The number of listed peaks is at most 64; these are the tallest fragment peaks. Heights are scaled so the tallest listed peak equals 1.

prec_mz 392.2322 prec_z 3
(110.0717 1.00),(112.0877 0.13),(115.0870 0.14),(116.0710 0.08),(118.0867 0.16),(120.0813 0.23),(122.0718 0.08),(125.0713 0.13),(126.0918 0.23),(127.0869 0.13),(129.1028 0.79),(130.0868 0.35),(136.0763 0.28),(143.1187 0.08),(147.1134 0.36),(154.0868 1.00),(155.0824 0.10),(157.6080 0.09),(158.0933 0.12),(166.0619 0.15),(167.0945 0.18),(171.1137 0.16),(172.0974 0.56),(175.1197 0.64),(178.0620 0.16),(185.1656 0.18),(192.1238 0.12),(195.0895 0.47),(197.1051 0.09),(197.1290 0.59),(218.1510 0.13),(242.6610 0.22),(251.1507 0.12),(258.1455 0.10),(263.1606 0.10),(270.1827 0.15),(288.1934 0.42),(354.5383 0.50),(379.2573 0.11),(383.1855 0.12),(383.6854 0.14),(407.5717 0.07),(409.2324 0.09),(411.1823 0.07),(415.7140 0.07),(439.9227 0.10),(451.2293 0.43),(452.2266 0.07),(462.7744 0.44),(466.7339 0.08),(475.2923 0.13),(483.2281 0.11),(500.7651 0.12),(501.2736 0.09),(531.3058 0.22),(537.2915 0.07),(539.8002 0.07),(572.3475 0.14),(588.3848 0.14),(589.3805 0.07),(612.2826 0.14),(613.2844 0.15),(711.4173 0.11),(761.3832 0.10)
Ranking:
1. LHGRPLGAPTR [very strong]
Modified residues: none
Monoisotopic mass: 1173.6731 Da
Error: +1.4 ppm
Share of listed intensity explained: 23%
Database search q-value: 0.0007
Protein: Laminin subunit alpha-5 (LAMA5, O15230)
Location: 3496-3506
Precursor neutral mass: 1173.675 Da
Residues the ladder does not order: G3-R4, P5-T10
Annotated peaks:
- 175.1197: y1+
- 711.4173: y7+
- 462.7744: y9++
- 531.3058: y10++
- 354.5383: y10+++
- 251.1507: b2+
- 158.0933: y1-NH3+
- 110.0717: Imm-H
- 112.0877: Imm-R-NH3

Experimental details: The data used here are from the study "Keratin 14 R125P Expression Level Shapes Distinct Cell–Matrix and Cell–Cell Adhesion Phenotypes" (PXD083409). Species of origin: Homo sapiens. Sample details: material: integrin adhesion complexes from keratinocytes; time: 72 h culture; extract: DTBP-crosslinked integrin adhesion complex isolation, in-gel trypsin digestion. Proteins were digested with trypsin. The instrument was Q Exactive HF.